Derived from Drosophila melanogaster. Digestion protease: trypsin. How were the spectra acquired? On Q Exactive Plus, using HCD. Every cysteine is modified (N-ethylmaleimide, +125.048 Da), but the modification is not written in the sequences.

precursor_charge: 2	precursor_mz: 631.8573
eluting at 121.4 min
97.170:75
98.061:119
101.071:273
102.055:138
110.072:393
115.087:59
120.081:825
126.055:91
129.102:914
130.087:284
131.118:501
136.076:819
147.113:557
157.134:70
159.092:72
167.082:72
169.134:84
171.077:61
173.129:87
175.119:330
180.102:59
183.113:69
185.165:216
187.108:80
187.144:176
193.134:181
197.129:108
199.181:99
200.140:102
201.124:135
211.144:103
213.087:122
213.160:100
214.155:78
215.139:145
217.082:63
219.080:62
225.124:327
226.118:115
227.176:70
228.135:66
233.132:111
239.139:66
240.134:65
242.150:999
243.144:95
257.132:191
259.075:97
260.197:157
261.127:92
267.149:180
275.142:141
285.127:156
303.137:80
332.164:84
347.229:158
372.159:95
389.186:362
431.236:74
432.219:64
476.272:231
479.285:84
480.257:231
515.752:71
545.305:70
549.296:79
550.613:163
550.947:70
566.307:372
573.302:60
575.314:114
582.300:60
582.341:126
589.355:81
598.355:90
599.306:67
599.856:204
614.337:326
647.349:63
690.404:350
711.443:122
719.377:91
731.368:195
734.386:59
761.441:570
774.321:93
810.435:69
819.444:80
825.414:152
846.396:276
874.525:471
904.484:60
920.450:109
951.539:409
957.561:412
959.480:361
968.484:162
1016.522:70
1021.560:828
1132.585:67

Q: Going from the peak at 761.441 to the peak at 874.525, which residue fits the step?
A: The difference is 113.084, which corresponds to leucine or isoleucine (L/I), residue mass 113.084.

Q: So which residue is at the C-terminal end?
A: Lysine (K).

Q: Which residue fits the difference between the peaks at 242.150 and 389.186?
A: Gap: 147.036 | Match: methionine (M) with oxidation | Residue mass: 147.035

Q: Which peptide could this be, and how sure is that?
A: LQM[Oxidation]LATIESIK, probability 99%

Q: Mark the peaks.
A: 101.07 (imm(Q)) | 102.06 (imm(E)) | 129.10 (y1-H2O) | 130.09 (y1-NH3) | 147.11 (y1) | 214.16 (a2) | 225.12 (b2-NH3) | 242.15 (b2) | 260.20 (y2) | 332.16 (internal M[Oxidation]LA) | 347.23 (y3) | 372.16 (b3-NH3) | 389.19 (b3) | 476.27 (y4) | 566.31 (y10-H2O 2+) | 573.30 (b5) | 575.31 (y10 2+) | 589.36 (y5) | 599.86 (parent-CH4SO 2+) | 690.40 (y6) | 761.44 (y7) | 874.53 (y8) | 957.56 (y9-CH4SO) | 1021.56 (y9) | 1132.59 (y10-NH3)

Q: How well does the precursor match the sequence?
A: Theoretical m/z 631.8549; mass error +3.9 ppm.

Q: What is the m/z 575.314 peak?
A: m/z 575.314, ion y10 2+, the last 10 residues (QMLATIESIK), charge 2+.

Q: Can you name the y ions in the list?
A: y1, y2, y3, y4, y5, y6, y7, y8, y9 and y10.

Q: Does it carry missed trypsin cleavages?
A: No missed cleavages.